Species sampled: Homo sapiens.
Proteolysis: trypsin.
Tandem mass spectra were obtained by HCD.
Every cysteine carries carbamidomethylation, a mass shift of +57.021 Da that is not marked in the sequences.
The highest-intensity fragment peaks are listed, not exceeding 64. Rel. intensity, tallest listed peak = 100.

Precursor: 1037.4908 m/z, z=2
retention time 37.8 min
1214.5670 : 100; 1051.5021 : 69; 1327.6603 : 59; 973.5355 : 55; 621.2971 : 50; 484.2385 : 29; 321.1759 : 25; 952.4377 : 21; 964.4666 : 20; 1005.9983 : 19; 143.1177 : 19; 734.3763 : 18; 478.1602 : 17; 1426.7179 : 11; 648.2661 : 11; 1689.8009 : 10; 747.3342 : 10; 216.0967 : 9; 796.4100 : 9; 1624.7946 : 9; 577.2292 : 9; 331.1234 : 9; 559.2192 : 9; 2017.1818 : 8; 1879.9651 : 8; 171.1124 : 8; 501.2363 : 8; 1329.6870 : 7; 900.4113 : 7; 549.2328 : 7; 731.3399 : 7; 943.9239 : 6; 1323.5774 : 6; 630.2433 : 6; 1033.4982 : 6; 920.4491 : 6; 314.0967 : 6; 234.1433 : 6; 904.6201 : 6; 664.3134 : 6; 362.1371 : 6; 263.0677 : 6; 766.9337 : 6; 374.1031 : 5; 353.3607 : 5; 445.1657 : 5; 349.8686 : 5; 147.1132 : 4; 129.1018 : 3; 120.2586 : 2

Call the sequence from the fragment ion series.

The precursor, m/z 1037.4908 with charge state 2+, has neutral mass 2072.967 Da.

y series from the C-terminal end, starting value H2O + H+ (19.018):
y1 147.1132: +128.0954 = K
y2 234.1433: +87.0301 = S
y3 321.1759: +87.0326 = S
y4 484.2385: +163.0626 = Y
y5 621.2971: +137.0586 = H
y6 734.3763: +113.0792 = L/I
y8 964.4666: +230.0903 = a gap consistent with E + T, or M + V
y9 1051.5021: +87.0355 = S
y10 1214.5670: +163.0649 = Y
y11 1327.6603: +113.0933 = L/I
y12 1426.7179: +99.0576 = V
Delta (MH+ - last y): 647.26 = a stretch of undetermined residues

b series read N-terminus first; origin at a proton (1.007):
b2 171.1124: +170.1051 = a gap consistent with A + V, or G + L/I
b 501.2363: +330.1239 = a stretch of undetermined residues
b 648.2661: +147.0298 = M(+15.99)
b 747.3342: +99.0681 = V

Reading, N- to C-terminus: (170.1051 Da)(330.1239 Da)M[Oxidation]VLYS(230.0903 Da)LHYSSK (unresolved stretches are given as masses). I and L are not distinguished.

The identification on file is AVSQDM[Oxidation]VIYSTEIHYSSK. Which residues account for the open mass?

Gap 170.1051 -> AV (170.106)
Gap 330.1239 -> SQD (330.118)
Gap 230.0903 -> TE (230.090)
Calculated mass 2072.972 Da; observed 2072.967 Da.

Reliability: 99%
Fragment matches: 1214.5670 = y10, 1051.5021 = y9, 1327.6603 = y11, 621.2971 = y5, 484.2385 = y4, 321.1759 = y3, 952.4377 = y16 2+, 964.4666 = y8, 143.1177 = a2, 734.3763 = y6, 478.1602 = int SQDM[Oxidation], 1426.7179 = y12, 648.2661 = b6, 1689.8009 = b15-CH4SO, 747.3342 = b7, 216.0967 = int SQ, 331.1234 = int SQD, 171.1124 = b2, 501.2363 = b5, 900.4113 = y15-NH3 2+, 943.9239 = y16-NH3 2+, 1323.5774 = b12-NH3, 1033.4982 = y9-H2O, 234.1433 = y2, 362.1371 = int DM[Oxidation]V, 263.0677 = int DM[Oxidation], 147.1132 = y1, 129.1018 = y1-H2O